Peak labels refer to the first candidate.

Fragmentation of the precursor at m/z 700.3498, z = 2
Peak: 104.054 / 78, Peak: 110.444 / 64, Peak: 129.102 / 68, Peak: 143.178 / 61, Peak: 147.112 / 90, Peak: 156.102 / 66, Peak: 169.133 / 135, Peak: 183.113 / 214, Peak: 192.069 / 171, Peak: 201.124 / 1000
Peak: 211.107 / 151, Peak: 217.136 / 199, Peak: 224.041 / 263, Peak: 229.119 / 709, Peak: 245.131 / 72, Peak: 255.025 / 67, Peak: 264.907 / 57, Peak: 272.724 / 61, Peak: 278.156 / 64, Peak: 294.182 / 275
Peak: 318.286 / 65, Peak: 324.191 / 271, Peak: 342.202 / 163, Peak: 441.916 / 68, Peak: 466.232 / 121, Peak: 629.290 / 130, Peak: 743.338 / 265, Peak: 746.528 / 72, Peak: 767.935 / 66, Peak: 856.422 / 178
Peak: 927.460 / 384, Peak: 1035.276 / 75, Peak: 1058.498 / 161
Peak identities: 147.112 y1+ +K; 294.182 y2+ +F; 466.232 y4+ +GD; 629.290 y5+ +Y; 743.338 y6+ +N; 856.422 y7+ +L; 927.460 y8+ +A; 1058.498 y9+ +M; 229.119 b2+ +EV; 342.202 b3+ +L; 129.102 y1-H2O+; 211.107 b2-H2O+; 324.191 b3-H2O+; 201.124 a2+; 217.136 internal LM-CO; 245.131 internal LM; 104.054 M immonium
Possible identities:
1. EVLMALNYGDFK [confident, 99%]
Chemical formula: C64H98N14O19S
Bond coverage: 9 of 11
Source protein: Major biofilm matrix component (tasA, P54507)
Position in protein: 82-93
Stretches of unproven order: E1-V2, G9-D10

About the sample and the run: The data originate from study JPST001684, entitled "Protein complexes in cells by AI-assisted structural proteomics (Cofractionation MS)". The biological source of the sample is Bacillus subtilis subsp. subtilis str. 168. Recorded for this sample: strain: 168. The peptides come from proteins digested with trypsin. Acquisition instrument: Q Exactive.